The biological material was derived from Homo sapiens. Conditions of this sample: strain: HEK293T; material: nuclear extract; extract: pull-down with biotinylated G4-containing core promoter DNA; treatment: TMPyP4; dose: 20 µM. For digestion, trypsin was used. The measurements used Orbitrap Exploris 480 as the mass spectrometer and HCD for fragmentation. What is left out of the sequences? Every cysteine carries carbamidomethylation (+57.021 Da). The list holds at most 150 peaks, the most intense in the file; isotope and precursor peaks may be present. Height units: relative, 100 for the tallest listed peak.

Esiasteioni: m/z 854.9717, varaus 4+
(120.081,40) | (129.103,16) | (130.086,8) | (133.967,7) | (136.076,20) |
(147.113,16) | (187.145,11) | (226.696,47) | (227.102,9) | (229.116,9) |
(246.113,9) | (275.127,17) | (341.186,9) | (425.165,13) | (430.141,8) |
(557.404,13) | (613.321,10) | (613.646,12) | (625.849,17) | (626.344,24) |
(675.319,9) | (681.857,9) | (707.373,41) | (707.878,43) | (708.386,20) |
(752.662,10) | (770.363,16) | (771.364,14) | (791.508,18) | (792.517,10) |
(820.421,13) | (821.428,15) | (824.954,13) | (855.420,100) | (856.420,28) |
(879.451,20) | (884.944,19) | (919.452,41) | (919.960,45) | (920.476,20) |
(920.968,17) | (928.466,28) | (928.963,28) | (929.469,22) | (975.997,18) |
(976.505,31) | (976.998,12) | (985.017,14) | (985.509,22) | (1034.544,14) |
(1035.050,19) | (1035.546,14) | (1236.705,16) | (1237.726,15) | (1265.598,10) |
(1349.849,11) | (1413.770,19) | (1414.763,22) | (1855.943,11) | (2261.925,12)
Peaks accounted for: 147.11 = y1 +K, 187.15 = y3(2+) +LI, 557.40 = y5 +AL, 791.51 = y7 +FS, 1236.71 = y12, 275.13 = b2 +HH, 707.37 = b5 +YLR, 625.85 = b10(2+), 1413.77 = b11 +Y, 820.42 = b13(2+) +PE, 884.94 = b14(2+) +E, 1855.94 = b15 +S, 928.47 = b15(2+), 985.02 = b16(2+) +L, 1034.54 = b17(2+) +V, 129.10 = y1-H2O, 130.09 = y1-NH3, 919.45 = b15-H2O(2+), 976.00 = b16-H2O(2+), 976.51 = b16-NH3(2+), 227.10 = internal PE, 120.08 = immonium F, 136.08 = immonium Y, 792.52 = y7 iso1, 919.96 = b15-H2O(2+) iso1, 928.96 = b15(2+) iso1, 929.47 = b15(2+) iso2, 1035.05 = b17(2+) iso1, 1035.55 = b17(2+) iso2, 1414.76 = b11 iso1
Candidate peptides:
1) HHYLRPSLFVYPEESLVIGSSTLFSALLIK (good)
Modified residues: none
Calculated monoisotopic mass: 3415.8544 Da
Error: +1.0 ppm
Share of listed intensity explained: 52%
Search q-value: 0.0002
Source protein: X-ray repair cross-complementing protein 6 (XRCC6, P12956)
Organism: Homo sapiens
Neutral mass: 3415.858 Da